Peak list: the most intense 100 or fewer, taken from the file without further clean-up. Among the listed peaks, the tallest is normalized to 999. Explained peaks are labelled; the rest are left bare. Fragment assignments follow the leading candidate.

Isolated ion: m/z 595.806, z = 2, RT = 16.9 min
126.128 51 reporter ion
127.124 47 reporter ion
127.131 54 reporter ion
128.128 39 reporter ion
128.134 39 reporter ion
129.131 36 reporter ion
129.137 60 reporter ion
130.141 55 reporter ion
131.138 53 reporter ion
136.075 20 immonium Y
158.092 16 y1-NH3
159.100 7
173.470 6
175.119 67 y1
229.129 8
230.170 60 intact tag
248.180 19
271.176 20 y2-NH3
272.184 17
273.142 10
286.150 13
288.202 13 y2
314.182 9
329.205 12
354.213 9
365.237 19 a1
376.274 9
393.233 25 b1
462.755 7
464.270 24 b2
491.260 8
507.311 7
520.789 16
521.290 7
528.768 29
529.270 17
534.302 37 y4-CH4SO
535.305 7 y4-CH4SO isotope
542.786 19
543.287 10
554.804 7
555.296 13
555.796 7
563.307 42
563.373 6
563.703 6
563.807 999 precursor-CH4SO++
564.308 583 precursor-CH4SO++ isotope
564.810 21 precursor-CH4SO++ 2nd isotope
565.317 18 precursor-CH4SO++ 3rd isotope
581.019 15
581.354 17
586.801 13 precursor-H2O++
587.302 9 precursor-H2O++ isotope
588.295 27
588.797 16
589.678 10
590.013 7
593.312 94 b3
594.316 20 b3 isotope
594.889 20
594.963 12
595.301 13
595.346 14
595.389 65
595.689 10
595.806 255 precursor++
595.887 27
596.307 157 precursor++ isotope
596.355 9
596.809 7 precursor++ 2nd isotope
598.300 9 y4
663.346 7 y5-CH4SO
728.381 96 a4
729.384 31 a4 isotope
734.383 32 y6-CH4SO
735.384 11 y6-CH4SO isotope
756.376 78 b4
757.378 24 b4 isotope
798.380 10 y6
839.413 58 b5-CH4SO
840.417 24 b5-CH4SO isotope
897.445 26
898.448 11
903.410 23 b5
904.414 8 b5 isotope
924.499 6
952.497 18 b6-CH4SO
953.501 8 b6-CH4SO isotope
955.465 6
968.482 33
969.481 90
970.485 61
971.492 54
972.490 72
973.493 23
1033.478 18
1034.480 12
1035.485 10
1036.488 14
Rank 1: [TMT6plex]-YAEYM[Oxidation]LR (confidence 0.99)
Modified residues: a TMT 6/10/11-plex tag on the N-terminus and oxidation on M5 | Chemical formula: C51[13C]4H84N11[15N]O15S | Calculated mass: 1189.6004 Da | Intensity explained: 77% | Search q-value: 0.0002 | Protein: Glyceraldehyde-3-phosphate dehydrogenase (CTHT_0004880, G0RXZ8) | Protein positions: 41-47 | Taxon: Chaetomium thermophilum

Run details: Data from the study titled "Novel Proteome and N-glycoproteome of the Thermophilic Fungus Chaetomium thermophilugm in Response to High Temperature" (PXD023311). organism=Thermochaetoides thermophila. Experimental condition: strain: CGMCC 3.17990; material: mycelium; medium: CCM medium; time: 3 days growth; temperature: 30, 50 and 55 °C mixed in one TMT set; fraction: 3. Proteins were proteolysed with trypsin. Fragment spectra were generated by HCD and measured on Q Exactive Plus.